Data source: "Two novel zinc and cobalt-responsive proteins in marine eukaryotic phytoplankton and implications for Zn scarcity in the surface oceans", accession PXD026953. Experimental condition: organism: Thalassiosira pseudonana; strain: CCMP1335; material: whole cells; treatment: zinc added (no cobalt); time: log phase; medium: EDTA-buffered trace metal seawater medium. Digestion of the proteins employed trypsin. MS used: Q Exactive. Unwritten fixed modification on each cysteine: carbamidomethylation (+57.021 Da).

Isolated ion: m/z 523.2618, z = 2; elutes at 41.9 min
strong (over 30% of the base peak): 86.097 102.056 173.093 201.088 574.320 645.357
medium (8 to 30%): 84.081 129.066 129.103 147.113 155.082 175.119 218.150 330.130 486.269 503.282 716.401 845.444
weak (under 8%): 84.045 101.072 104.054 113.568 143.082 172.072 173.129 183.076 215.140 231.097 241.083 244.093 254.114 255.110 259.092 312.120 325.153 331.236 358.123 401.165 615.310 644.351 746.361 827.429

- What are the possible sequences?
  AEEAAAGDLAK [very strong]

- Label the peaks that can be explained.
  147.113 is y1, 218.150 is y2, 331.236 is y3, 503.282 is y5, 574.320 is y6, 645.357 is y7, 716.401 is y8, 845.444 is y9, 201.088 is b2, 330.130 is b3, 401.165 is b4, 129.103 is y1-H2O, 827.429 is y9-H2O, 183.076 is b2-H2O, 312.120 is b3-H2O, 173.093 is a2, 101.072 is internal AG-CO, 129.066 is internal AG, 143.082 is internal AA, 231.097 is internal EE-CO, 241.083 is internal EE-H2O, 244.093 is internal AGD, 259.092 is internal EE, 84.045 is E-H2O immonium, 84.081 is K-NH3 immonium, 86.097 is L/I immonium, 102.056 is E immonium

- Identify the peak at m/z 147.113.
  You are looking at y1 at m/z 147.113, which corresponds to the last residue (K), charge 1+.